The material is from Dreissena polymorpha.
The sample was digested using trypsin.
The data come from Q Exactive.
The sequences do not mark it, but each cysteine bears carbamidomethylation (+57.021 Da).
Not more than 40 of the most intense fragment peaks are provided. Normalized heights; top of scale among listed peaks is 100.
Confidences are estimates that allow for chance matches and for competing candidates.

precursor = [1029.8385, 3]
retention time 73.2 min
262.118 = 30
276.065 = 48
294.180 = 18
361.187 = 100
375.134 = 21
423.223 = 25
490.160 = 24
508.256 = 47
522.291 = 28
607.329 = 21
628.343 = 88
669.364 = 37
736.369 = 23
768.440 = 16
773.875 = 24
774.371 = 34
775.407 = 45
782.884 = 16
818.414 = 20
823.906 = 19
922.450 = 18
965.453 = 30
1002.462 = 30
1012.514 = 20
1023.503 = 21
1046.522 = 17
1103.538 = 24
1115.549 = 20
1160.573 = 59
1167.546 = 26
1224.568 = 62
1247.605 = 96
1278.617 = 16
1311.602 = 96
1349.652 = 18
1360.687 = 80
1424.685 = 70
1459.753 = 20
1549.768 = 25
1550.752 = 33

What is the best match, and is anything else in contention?
CDVDIRKDLYANTVLSGGSTM(ox)FPGIADR
Posterior probability: 0.99
Next best: nothing close

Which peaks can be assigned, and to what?
276.065 -> b2; 361.187 -> y3; 375.134 -> b3; 490.160 -> b4; 628.343 -> y6; 773.875 -> b13-18^2; 774.371 -> b13-18^2+i; 775.407 -> y7; 922.450 -> y8; 1002.462 -> b8; 1023.503 -> y9; 1046.522 -> y10-64; 1115.549 -> b9; 1160.573 -> y12-64; 1167.546 -> y11; 1224.568 -> y12; 1247.605 -> y13-64; 1278.617 -> b10; 1311.602 -> y13; 1349.652 -> b11; 1360.687 -> y14-64; 1424.685 -> y14; 1459.753 -> y15-64